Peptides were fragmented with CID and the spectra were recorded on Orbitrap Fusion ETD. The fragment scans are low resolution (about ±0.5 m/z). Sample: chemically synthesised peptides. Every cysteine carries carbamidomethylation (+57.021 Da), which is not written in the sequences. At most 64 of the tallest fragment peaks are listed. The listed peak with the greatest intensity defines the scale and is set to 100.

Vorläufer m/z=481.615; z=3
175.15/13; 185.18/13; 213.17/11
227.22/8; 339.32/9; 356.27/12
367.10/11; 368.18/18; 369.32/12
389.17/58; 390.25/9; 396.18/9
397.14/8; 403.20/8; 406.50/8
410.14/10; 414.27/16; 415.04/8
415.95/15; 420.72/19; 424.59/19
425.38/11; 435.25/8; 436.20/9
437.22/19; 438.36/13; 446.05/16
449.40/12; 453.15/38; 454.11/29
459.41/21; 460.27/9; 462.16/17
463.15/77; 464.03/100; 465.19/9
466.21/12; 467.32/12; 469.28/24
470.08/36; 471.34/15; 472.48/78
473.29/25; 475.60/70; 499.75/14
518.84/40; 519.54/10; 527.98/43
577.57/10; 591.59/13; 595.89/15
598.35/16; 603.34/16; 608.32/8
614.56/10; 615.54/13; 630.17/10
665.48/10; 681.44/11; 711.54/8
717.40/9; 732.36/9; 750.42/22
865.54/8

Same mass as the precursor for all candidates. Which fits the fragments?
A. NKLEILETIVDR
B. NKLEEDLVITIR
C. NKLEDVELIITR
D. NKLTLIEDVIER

Option A: NKLEILETIVDR. b and y ion matches: 12 for A, 7 for B, 7 for C and 5 for D.

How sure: 98%
Peaks accounted for: y1 (175.15), b3 or b6 2+ (356.27), y3 (389.17), y3 iso1 (390.25), b7 2+ (420.72), prec-H2O 3+ (475.60), b9-H2O 2+ (518.84), b9 2+ (527.98), b10 2+ (577.57), b5 (598.35), y5 (603.34), b6 (711.54), y6 (732.36)